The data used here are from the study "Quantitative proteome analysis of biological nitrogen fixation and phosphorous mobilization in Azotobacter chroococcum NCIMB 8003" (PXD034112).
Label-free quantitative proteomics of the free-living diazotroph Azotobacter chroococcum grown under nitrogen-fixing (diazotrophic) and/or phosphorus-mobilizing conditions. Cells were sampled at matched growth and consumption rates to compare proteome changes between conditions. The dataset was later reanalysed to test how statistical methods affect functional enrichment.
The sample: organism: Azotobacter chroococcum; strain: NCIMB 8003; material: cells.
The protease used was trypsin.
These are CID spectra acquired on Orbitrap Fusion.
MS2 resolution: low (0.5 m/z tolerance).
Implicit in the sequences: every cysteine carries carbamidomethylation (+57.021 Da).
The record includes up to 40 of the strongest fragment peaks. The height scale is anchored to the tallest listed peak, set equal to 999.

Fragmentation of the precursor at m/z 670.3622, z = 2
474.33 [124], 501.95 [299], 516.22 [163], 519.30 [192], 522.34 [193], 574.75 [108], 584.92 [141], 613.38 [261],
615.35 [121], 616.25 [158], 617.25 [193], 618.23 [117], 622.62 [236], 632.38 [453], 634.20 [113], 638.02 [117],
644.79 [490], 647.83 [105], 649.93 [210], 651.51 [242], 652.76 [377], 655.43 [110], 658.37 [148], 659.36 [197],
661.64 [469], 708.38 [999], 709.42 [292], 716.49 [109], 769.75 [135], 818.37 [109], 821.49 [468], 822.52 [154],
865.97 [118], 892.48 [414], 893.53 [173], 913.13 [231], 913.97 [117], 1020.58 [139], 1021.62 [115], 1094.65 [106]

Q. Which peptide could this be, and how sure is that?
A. YGVQALGEYLAR - very high, 99%

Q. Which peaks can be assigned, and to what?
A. b5 (519.30); y4 (522.34); b6-NH3 (615.35); b6 (632.38); y5 (651.51); precursor-H2O^2 (661.64); y6 (708.38); y6 M+1 (709.42); b8 (818.37); y7 (821.49); y7 M+1 (822.52); y8 (892.48); y8 M+1 (893.53); y9 (1020.58); y9 M+1 (1021.62); b10 (1094.65)